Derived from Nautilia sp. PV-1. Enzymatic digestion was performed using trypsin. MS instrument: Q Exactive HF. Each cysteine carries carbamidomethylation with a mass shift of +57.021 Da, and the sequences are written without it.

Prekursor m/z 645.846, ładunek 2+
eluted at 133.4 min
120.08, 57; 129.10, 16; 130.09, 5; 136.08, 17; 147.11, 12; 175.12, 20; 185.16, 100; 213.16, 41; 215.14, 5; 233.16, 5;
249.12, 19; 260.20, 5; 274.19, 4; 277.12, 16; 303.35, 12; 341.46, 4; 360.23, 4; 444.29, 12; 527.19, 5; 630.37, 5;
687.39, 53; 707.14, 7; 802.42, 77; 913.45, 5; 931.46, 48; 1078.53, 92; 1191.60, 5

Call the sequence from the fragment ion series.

Precursor neutral mass is 1289.677 Da (m/z 645.846, charge state 2+).

From the C-terminus, the y series, with water plus one proton (19.018) as its origin:
y1 175.12: +156.10 = R
y2 274.19: +99.07 = V
y4 444.29: +170.10 = a gap that could be A + V, or G + L/I
y5 630.37: +186.08 = W
y6 687.39: +57.02 = G
y7 802.42: +115.03 = perhaps D
y8 931.46: +129.04 = E
y9 1078.53: +147.07 = F
y10 1191.60: +113.07 = L/I
The gap from the last y ion to the whole peptide (MH+) is 99.08, which corresponds to V

The b series goes from the N-terminus, and its starting value is a proton (1.007):
b2 213.16: +212.15 = a gap that could be L/I + V
b3 360.23: +147.07 = F

Result: VLFE<115.03>GW<170.10>VR, incomplete where a mass is shown. Leu and Ile weigh the same, so both are written L.

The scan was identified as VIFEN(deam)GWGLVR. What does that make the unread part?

N(deam) weighs 115.027, for the gap of 115.03.
GL weighs 170.106, for the gap of 170.10.
The whole peptide comes to 1289.677 Da, against 1289.677 measured.

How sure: near certain, 99%
Interpreted peaks:
175.12 y1
274.19 y2
444.29 y4
630.37 y5
687.39 y6
802.42 y7
931.46 y8
1078.53 y9
1191.60 y10
213.16 b2
360.23 b3
913.45 y8-H2O
185.16 a2
249.12 internal FE-CO
277.12 internal FE
120.08 immonium F